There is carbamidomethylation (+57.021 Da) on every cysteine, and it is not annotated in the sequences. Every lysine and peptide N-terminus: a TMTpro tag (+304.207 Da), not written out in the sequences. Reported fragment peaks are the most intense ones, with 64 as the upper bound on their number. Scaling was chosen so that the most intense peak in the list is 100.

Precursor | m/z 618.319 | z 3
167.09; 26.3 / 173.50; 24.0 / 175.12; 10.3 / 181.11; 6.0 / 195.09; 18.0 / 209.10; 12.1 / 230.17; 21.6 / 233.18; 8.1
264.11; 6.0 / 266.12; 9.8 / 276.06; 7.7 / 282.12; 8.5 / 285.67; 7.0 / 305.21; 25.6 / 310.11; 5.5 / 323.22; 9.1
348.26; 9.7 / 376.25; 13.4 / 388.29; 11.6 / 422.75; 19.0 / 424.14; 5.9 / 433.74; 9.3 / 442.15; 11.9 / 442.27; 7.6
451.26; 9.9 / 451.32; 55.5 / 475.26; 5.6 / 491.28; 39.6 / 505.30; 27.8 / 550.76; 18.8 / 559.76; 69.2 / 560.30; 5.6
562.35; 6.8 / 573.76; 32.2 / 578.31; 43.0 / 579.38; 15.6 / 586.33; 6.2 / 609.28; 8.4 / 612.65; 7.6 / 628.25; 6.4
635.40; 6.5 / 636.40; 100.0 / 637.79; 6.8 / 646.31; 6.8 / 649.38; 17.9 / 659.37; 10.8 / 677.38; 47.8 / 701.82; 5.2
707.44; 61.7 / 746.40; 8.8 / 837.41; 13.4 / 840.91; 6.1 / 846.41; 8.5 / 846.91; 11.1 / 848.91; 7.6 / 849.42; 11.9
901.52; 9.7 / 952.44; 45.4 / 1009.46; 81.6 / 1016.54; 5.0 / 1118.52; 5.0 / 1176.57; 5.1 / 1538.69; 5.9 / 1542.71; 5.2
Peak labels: 451.32 is y1, 579.38 is y2, 636.40 is y3, 707.44 is y4, 422.75 is y5++, 901.52 is y6, 451.26 is y6++, 1016.54 is y7, 1176.57 is y8, 376.25 is b1, 491.28 is b2, 578.31 is b3, 677.38 is b4, 837.41 is b5, 952.44 is b6, 1009.46 is b7, 573.76 is b8++, 609.28 is b9++, 637.79 is b10++, 701.82 is b11++, 562.35 is y2-NH3, 560.30 is b3-H2O, 659.37 is b4-H2O, 348.26 is a1, 649.38 is a4, 612.65 is prec-NH3+++, 167.09 is internal-GH-CO, 181.11 is internal-HA-CO, 195.09 is internal-GH, 209.10 is internal-HA, 266.12 is internal-GHA, 276.06 is internal-CD, 310.11 is internal-DGH, 305.21 is cleaved tag
Sequence: ADSVCDGHAGQK, probability 0.99
Modifications: only the fixed ones; Elemental formula: C64[13C]14H127N19[15N]4O26S; Backbone bonds with an ion: 11 of 11; Order not fixed by the main ion series: none

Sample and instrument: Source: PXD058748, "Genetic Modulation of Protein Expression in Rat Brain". The sample analysed here came from Rattus norvegicus. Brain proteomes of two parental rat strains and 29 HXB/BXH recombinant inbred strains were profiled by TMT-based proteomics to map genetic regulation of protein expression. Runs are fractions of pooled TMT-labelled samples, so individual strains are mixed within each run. Experimental condition: material: whole brain. Proteolytic enzyme: trypsin. The measurements used Orbitrap Fusion as the mass spectrometer and HCD for fragmentation.